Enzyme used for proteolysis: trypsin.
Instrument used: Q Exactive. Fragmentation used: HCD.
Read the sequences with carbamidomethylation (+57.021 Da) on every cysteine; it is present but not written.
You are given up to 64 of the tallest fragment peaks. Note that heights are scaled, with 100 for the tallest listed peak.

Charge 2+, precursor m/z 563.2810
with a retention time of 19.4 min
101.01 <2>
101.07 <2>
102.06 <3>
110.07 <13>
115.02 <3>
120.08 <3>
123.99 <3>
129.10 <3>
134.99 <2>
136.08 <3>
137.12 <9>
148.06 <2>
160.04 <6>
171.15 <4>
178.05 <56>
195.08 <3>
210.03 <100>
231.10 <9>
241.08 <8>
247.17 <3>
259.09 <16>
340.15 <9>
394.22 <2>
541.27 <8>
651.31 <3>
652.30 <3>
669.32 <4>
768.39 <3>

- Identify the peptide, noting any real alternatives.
  EEVVQK(+8)EQE
Conf.: high

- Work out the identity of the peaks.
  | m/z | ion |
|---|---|
| 101.07 | imm(Q) |
| 102.06 | a1 |
| 148.06 | y1 |
| 231.10 | a2 |
| 241.08 | b2-18 |
| 259.09 | b2 |
| 340.15 | b3-18 |
| 541.27 | y4 |
| 651.31 | y5-18 |
| 652.30 | y5-17 |
| 669.32 | y5 |
| 768.39 | y6 |

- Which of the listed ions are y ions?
  y1, y4, y5 and y6.

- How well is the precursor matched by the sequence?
  Theoretical m/z 563.2793; mass error +3.0 ppm.